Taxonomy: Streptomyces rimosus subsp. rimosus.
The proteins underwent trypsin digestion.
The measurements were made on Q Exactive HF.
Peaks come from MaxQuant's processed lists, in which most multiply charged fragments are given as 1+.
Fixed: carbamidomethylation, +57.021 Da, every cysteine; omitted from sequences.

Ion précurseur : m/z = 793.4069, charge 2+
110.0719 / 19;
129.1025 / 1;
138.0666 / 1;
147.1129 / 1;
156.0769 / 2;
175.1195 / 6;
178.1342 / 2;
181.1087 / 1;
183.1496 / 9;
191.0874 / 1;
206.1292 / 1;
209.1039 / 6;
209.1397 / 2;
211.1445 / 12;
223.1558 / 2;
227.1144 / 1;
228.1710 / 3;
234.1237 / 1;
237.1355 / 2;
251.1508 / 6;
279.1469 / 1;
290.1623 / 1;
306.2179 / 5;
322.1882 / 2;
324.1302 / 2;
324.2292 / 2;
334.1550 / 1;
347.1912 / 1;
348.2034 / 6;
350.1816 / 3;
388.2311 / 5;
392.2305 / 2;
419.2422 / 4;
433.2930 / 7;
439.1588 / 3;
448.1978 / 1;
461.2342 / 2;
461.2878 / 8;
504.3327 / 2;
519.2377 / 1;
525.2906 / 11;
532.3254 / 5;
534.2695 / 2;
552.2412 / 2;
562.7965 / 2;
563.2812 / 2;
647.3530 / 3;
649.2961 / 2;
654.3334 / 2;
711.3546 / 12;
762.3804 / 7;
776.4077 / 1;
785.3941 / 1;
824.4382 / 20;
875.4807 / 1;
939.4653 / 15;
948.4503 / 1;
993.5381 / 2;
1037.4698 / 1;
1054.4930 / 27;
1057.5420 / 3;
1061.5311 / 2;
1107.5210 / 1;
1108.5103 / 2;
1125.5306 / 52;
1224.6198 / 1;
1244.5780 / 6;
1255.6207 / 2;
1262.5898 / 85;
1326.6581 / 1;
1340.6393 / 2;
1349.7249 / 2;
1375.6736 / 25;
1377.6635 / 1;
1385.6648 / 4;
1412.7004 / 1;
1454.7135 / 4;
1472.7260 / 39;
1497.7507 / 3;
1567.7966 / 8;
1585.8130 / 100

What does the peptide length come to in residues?
The peptide is 15 residues long.

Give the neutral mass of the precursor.
1584.799 Da, from (m/z − 1.00728) × 2.

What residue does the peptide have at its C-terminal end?
Arginine (R).

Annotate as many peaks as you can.
immonium H: 110.07
y1: 175.12
internal-HA-28: 181.11
a2: 183.15
internal-HA: 209.10
b2: 211.14
internal-LH-28: 223.16
internal-LH: 251.15
b3-18: 306.22
internal-LHA: 322.19
internal-HAD: 324.13
b3: 324.23
internal-PLH: 348.20
y4: 388.23
internal-PLHA: 419.24
a4: 433.29
internal-HADD: 439.16
y9-18(2+): 461.23
b4: 461.29
a5: 504.33
y10-17(2+): 519.24
y5: 525.29
b5: 532.33
internal-PLHAD: 534.27
b6: 647.35
internal-PLHADD: 649.30
y6: 654.33
y7: 711.35
b7: 762.38
y8: 824.44
y9: 939.47
y10-17: 1037.47
y10: 1054.49
b10: 1061.53
y11-18: 1107.52
y11-17: 1108.51
y11: 1125.53
y12-18: 1244.58
b12: 1255.62
y12: 1262.59
y13: 1375.67
y14-18: 1454.71
y14: 1472.73
parent: 1585.81

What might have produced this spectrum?
LPLHADDLGEHGGVR
Assignment confidence: 99%
Other possibilities: none close